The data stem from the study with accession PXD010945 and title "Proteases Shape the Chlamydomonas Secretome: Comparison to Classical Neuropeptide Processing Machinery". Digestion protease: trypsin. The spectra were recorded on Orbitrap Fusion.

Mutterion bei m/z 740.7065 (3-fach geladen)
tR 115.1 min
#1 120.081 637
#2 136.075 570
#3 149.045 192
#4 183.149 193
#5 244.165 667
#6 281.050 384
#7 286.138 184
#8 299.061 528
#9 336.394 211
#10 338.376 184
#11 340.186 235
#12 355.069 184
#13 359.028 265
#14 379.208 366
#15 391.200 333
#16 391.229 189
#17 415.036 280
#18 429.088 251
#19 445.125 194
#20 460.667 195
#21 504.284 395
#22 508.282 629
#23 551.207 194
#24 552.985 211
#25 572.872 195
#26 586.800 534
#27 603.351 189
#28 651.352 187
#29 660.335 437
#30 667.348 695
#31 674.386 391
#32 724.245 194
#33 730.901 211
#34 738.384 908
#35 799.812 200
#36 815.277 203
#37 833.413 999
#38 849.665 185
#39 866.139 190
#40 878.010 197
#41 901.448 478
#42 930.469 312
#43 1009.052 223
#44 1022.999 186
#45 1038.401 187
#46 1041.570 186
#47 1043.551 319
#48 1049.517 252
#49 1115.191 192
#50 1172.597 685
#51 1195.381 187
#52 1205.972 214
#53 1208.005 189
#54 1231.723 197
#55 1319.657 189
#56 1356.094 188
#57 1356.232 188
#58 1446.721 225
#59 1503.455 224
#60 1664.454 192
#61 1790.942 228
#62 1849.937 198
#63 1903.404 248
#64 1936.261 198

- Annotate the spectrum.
  833.413: b8, 738.384: y6, 667.348: y5, 1172.597: b11, 244.165: y2, 120.081: imm F, 136.075: imm Y, 586.800: b11 2+, 901.448: y7, 660.335: b12 2+, 504.284: y4, 674.386: y6-CH4SO, 379.208: b4, 391.200: y3, 1043.551: b10, 930.469: b9, 340.186: PEL internal, 603.351: y5-CH4SO, 1319.657: b12

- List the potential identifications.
  ALGHPELDPLEFYAYIM(ox)PK 0.99

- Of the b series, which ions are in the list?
  b4, b8, b9, b10, b11 and b12.

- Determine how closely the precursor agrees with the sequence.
  The calculated m/z comes out at 740.7064, for an error of +0.2 ppm.